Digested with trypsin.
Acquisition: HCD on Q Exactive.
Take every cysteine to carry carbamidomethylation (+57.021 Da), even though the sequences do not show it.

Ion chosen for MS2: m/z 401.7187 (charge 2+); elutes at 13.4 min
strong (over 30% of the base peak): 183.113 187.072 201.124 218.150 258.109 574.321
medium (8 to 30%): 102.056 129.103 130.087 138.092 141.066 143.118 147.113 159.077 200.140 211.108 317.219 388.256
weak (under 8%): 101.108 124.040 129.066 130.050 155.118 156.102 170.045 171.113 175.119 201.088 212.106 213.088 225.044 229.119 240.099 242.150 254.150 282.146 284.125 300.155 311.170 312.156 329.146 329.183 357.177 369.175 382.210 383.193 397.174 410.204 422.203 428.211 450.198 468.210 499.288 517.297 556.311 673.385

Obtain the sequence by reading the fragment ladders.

The precursor ion (m/z 401.7187, charge 2+) has a neutral mass of 801.423 Da.

Reading from the C-terminal end, the y series starts at water plus a proton (19.018):
y1 147.113: +128.095 = K
y2 218.150: +71.037 = A
y3 317.219: +99.069 = V
y4 388.256: +71.037 = A
y5 517.297: +129.041 = E
y6 574.321: +57.024 = G
y7 673.385: +99.064 = V
From the final y ion to the whole peptide (MH+): 129.05 = E

Record: peptide EVGEAVAK, matched; mass 801.423 Da, calculated.

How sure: 99%
Fragment assignments: immonium K 101.108; a1 102.056; y1-H2O 129.103; y1-NH3 130.087; internal AV-CO 143.118; y1 147.113; internal GE-CO 159.077; internal AV 171.113; internal GE 187.072; y2-H2O 200.140; internal EA 201.088; a2 201.124; b2-H2O 211.108; y2 218.150; b2 229.119; internal GEA-H2O 240.099; internal AVA 242.150; internal GEA 258.109; internal EAV-H2O 282.146; internal EAV 300.155; y3 317.219; internal VGEA 357.177; y4 388.256; b4-H2O 397.174; b5-H2O 468.210; y5-H2O 499.288; y5 517.297; y6-H2O 556.311; y6 574.321; y7 673.385